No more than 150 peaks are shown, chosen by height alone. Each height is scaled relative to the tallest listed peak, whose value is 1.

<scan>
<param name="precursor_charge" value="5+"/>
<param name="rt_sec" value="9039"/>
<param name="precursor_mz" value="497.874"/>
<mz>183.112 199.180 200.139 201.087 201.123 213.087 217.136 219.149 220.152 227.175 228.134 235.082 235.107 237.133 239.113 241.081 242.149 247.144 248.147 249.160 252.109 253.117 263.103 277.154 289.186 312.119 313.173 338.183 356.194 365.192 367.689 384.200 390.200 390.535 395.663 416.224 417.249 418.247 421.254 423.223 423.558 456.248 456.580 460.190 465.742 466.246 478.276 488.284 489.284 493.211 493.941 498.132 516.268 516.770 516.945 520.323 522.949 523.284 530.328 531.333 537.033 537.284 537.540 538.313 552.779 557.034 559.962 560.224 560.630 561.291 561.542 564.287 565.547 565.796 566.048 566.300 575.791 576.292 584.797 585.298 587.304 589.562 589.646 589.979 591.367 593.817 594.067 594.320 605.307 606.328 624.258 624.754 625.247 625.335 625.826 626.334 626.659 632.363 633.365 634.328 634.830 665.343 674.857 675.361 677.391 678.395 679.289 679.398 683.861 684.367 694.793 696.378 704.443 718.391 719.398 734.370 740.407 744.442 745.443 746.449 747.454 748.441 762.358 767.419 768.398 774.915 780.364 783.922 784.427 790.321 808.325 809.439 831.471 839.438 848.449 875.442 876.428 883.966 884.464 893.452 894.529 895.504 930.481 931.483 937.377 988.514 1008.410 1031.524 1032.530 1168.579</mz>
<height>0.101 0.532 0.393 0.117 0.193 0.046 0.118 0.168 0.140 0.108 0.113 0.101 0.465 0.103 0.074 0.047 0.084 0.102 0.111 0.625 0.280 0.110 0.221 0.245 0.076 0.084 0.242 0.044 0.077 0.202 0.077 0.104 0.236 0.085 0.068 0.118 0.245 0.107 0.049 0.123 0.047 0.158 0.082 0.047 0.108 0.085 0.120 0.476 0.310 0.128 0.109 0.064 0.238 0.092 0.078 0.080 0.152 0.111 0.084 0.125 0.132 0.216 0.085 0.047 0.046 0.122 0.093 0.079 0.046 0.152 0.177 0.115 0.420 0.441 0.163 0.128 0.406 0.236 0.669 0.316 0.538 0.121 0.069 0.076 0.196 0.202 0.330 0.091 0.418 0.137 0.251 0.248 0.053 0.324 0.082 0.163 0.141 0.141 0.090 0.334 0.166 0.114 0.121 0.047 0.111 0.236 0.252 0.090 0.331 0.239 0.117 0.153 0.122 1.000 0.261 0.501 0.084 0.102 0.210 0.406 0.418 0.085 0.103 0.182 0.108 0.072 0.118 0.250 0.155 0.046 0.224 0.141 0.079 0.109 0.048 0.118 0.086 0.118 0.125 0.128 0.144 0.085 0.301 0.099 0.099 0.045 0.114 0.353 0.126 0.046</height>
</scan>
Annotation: y3 (417.249); y4 (488.284); y5 (625.335); y5²⁺ (313.173); y6 (696.378); y7 (767.419); y8 (930.481); y8²⁺ (465.742); y9 (1031.524); y9²⁺ (516.268); y10 (1168.579); y10²⁺ (584.797); y10³⁺ (390.200); y11²⁺ (634.328); y11³⁺ (423.223); y12²⁺ (683.861); y12³⁺ (456.248); y13²⁺ (740.407); y13³⁺ (493.941); y14²⁺ (783.922); y14³⁺ (522.949); y15²⁺ (848.449); y16²⁺ (883.966); y16³⁺ (589.646); b2 (227.175); b4 (478.276); b5 (591.367); y10-H2O²⁺ (575.791); y11-NH3²⁺ (625.826); y12-H2O²⁺ (674.857); y14-H2O²⁺ (774.915); y15-H2O²⁺ (839.438); y16-NH3²⁺ (875.442); b9-H2O (988.514); a2 (199.180); internal-VHT (338.183); internal-INH (365.192); y10³⁺ M+1 (390.535); y11³⁺ M+1 (423.558); y12³⁺ M+1 (456.580); y8²⁺ M+1 (466.246); y4 M+1 (489.284); y9²⁺ M+1 (516.770); y14³⁺ M+1 (523.284); y10-H2O²⁺ M+1 (576.292); y10²⁺ M+1 (585.298); y16³⁺ M+1 (589.979); y5 M+1 (626.334); y11²⁺ M+1 (634.830); y12-H2O²⁺ M+1 (675.361); y12²⁺ M+1 (684.367); y14²⁺ M+1 (784.427); y16²⁺ M+1 (884.464); y8 M+1 (931.483); y9 M+1 (1032.530)
Best candidate: LINHLQAESIVVHTYAAHALER - 0.99
Modified residues: none; Measured neutral mass: 2484.334 Da; Order not fixed by the main ion series: N3-H4, L20-R22

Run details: Sampled organism(s): Homo sapiens. Sample details: material: cell lysate tryptic digest; method: 1D RP UHPLC-MS/MS, 360 min gradient. The fragments were produced by HCD.